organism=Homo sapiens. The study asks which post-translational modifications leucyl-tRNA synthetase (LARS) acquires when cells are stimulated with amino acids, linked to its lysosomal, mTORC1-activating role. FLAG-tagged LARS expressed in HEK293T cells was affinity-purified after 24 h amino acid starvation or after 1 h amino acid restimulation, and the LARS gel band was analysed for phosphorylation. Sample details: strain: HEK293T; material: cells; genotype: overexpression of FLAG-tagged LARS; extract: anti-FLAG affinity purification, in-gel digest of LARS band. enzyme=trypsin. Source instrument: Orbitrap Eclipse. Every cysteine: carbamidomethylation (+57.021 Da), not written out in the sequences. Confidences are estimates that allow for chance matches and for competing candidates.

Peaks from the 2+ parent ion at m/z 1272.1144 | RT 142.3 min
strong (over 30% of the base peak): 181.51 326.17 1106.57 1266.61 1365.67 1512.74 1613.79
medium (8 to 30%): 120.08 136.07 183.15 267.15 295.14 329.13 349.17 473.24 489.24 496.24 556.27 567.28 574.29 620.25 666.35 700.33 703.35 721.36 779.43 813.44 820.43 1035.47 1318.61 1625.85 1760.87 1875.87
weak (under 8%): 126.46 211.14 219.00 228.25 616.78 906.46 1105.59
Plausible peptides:
#1 FFYPLDFTFVCPTEIVAFSDK: 99%
Mods: only the fixed ones | Calculated mass: 2542.2130 Da | Mass error: +0.5 ppm | Source protein: Thioredoxin-dependent peroxide reductase, mitochondrial (PRDX3, P30048) | Taxon: Homo sapiens | Residues the ladder does not order: Y3-D6, P12-E14, S19-K21
Matched peaks: 1266.61 is y11, 326.17 is internal-PLD, 1106.57 is y10, 1365.67 is y12, 1512.74 is y13, 1613.79 is y14, 567.28 is y5, 295.14 is b2, 349.17 is y3, 267.15 is a2, 1760.87 is y15, 496.24 is y4, 666.35 is y6, 473.24 is internal-PLDF, 183.15 is internal-PL-CO, 489.24 is internal-YPLD, 136.07 is Y immonium, 721.36 is internal-PLDFTF, 779.43 is y7, 120.08 is F immonium, 574.29 is internal-PLDFT, 211.14 is internal-PL